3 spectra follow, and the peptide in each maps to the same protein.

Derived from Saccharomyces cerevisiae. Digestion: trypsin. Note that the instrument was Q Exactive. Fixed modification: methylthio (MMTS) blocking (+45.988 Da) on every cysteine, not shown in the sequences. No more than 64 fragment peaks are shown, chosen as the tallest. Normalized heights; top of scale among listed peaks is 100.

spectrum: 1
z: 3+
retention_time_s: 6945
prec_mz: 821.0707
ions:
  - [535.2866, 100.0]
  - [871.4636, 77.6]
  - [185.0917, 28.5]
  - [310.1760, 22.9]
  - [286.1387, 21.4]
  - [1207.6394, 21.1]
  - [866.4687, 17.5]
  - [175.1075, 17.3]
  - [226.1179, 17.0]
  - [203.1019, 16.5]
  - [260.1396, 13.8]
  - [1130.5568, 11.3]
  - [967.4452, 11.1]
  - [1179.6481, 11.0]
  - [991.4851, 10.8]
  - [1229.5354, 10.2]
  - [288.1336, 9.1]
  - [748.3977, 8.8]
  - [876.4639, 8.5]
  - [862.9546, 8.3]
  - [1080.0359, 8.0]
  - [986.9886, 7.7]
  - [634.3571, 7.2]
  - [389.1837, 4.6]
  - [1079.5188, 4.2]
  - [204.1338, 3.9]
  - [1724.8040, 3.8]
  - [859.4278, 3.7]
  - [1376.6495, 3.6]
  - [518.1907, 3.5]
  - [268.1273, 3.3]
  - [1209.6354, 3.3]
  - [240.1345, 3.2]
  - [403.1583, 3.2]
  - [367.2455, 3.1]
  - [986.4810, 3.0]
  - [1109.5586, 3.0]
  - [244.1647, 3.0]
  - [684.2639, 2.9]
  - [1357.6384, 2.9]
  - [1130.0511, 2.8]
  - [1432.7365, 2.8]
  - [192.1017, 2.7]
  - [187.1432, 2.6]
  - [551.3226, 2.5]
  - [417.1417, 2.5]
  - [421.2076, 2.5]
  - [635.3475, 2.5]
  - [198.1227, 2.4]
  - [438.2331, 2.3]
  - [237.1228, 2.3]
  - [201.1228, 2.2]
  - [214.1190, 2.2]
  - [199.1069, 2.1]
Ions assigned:
175.1075	a2
185.0917	b2-H2O
198.1227	internal PQ-CO
201.1228	internal SL
203.1019	b2
214.1190	internal NV
226.1179	internal PQ
260.1396	internal TW-CO
286.1387	b3-H2O
288.1336	internal TW
310.1760	y2
367.2455	internal PRL
389.1837	internal TTW
403.1583	internal TWD
417.1417	internal WDD
421.2076	y3-NH3
438.2331	y3
518.1907	internal TWDD
535.2866	y4
634.3571	y5
748.3977	y6
859.4278	y7-NH3
862.9546	y15-NH3²⁺
871.4636	y15²⁺
876.4639	y7
986.4810	y17²⁺
991.4851	y8
1079.5188	y18²⁺
1130.0511	y19²⁺
1357.6384	b12
Likeliest peptide: TTTWDDPRLPSSLDQNVPQYK
Est. probability: 99%

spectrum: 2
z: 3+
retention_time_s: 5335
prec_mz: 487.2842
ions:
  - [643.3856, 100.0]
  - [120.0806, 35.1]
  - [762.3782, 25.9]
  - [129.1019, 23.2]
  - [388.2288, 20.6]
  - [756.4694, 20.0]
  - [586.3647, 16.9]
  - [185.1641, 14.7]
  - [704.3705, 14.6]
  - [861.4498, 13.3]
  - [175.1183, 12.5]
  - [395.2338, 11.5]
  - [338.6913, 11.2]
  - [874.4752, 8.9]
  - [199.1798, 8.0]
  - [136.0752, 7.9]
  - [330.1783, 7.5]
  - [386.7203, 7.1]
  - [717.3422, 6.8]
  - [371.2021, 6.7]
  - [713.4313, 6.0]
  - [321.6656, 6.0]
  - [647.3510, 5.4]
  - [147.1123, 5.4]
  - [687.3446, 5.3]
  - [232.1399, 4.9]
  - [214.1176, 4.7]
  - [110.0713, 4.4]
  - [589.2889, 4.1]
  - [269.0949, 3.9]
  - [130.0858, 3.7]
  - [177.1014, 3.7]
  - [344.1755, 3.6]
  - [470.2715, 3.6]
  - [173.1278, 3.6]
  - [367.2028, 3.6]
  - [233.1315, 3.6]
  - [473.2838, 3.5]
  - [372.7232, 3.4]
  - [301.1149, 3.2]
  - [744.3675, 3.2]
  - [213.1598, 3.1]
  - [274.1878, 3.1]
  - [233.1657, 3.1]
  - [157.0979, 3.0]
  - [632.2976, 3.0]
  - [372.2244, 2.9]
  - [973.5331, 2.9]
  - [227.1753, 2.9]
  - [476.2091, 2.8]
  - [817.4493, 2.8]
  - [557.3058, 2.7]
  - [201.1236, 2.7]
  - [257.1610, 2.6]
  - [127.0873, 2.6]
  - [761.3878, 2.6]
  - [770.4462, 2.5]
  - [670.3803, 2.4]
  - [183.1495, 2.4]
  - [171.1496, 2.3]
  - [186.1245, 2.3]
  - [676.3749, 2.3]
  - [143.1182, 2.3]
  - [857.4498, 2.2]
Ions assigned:
120.0806	imm. F
129.1019	b2²⁺
157.0979	internal GV
175.1183	y1
186.1245	internal VN-CO
214.1176	internal VN
257.1610	y2-NH3
274.1878	y2
301.1149	internal DQG
344.1755	b6-NH3²⁺
371.2021	y3-NH3
372.2244	b3
388.2288	y3
470.2715	y4-NH3
557.3058	b5
586.3647	y5
643.3856	y6
676.3749	a6
687.3446	b6-NH3
704.3705	b6
756.4694	y7
817.4493	b7
857.4498	b8-NH3
874.4752	b8
Likeliest peptide: KKDQGFLGVVNVR
Est. probability: 99%

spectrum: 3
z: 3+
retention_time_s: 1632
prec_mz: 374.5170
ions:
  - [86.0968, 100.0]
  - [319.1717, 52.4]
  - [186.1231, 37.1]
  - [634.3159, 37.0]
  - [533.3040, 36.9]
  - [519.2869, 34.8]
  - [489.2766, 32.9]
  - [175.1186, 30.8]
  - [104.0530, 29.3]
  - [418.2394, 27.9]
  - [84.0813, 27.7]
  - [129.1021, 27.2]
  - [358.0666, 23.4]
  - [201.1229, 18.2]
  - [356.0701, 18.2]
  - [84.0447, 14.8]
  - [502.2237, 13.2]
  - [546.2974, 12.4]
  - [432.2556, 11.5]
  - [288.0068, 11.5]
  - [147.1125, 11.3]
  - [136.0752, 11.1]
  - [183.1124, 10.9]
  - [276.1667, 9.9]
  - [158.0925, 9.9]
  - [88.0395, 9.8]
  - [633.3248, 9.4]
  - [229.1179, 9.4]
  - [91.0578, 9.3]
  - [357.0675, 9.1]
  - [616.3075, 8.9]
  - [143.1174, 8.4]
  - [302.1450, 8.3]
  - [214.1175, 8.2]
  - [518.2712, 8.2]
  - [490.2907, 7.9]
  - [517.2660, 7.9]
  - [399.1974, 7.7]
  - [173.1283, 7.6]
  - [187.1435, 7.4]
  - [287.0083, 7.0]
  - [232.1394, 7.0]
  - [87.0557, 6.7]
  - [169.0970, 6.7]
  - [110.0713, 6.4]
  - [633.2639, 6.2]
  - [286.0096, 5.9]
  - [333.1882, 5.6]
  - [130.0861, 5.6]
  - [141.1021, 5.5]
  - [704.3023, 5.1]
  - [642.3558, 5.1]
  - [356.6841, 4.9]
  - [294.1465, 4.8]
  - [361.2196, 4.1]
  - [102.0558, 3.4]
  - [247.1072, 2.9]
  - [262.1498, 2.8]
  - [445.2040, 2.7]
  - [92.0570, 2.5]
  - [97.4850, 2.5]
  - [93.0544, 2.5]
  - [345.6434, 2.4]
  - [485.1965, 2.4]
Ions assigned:
84.0813	imm. K-NH3
87.0557	imm. N
88.0395	imm. D
104.0530	imm. M
158.0925	y1-NH3
175.1186	y1
232.1394	y2
302.1450	y3-NH3
319.1717	y3
418.2394	y4
445.2040	b4
485.1965	b5-NH3
489.2766	y5
502.2237	b5
633.2639	b6
704.3023	b7
Likeliest peptide: KSNDGMAVSGR
Est. probability: 99%

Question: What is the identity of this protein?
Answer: E3 ubiquitin-protein ligase RSP5 (RSP5, P39940).

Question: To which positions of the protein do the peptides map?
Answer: KKDQGFLGVVNVR (78-90), KSNDGMAVSGR (120-130), TTTWDDPRLPSSLDQNVPQYK (412-432).

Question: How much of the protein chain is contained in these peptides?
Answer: Out of 809 residues, 45; that is 6%.